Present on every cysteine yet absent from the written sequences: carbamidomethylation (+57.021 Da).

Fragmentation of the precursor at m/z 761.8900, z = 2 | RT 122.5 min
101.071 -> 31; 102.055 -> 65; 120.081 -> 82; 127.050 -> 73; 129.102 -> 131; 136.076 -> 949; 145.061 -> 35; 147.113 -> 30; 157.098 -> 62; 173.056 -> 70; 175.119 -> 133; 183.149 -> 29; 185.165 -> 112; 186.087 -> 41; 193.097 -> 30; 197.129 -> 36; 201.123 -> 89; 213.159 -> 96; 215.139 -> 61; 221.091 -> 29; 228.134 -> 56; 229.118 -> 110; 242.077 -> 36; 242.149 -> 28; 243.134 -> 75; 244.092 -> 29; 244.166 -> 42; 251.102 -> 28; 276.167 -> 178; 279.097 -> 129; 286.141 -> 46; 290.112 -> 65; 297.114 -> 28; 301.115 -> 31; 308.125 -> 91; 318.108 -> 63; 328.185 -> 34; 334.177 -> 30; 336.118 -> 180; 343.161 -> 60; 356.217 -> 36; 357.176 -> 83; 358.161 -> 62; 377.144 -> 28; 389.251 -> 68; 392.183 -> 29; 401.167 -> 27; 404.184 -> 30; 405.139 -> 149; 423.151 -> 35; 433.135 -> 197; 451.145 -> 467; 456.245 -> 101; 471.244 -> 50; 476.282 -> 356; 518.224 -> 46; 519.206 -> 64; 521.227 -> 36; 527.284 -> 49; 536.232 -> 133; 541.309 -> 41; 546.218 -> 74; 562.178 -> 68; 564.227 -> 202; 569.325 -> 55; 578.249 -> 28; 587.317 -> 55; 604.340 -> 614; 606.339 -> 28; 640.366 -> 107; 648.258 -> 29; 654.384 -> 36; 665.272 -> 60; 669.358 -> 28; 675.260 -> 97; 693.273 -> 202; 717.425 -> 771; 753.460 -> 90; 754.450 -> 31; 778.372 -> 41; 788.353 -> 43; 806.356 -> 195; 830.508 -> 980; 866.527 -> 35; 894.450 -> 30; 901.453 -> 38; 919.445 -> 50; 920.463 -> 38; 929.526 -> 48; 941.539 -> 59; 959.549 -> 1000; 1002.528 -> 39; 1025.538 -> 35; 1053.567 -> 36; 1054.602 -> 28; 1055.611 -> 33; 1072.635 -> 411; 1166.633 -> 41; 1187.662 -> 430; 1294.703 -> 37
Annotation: y1 +R 175.119, y2 +T 276.167, y3 +I 389.251, y4 +S 476.282, y5 +Q 604.340, y6 +I 717.425, y7 +L 830.508, y8 +E 959.549, y9 +L 1072.635, y10 +D 1187.662, b2 +N[+0.9840]G 173.056, b3 +Y 336.118, b4 +D 451.145, b5 +L 564.227, b6 +E 693.273, b7 +L 806.356, b8 +I 919.445, y5-NH3 587.317, y8-H2O 941.539, y9-NH3 1055.611, b3-H2O 318.108, b4-H2O 433.135, b5-H2O 546.218, b6-H2O 675.260, b7-H2O 788.353, a2 145.061, a3 308.125, a4 423.151, a5 536.232, int GY-CO 193.097, int IT-H2O 197.129, int SI 201.123, int IT 215.139, int GY 221.091, int DL 229.118, int IQ 242.149, int LE 243.134, int YD-CO 251.102, int YD 279.097, int LEL 356.217, int DLE 358.161, int YDL 392.183, int DLEL 471.244, int YDLE 521.227, Q immonium 101.071, E immonium 102.055, Y immonium 136.076
Suggested sequence: N[+0.9840]GYDLELIQSITR - 0.99
Mods: deamidation on N1
Theoretical neutral mass: 1521.7675 Da
Bonds covered: 11 of 12
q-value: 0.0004
Order not shown by the fragments: N1-G2

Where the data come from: Enzymatic digestion was performed using trypsin. Fragmentation was carried out by HCD, with Orbitrap Exploris 480 as the instrument.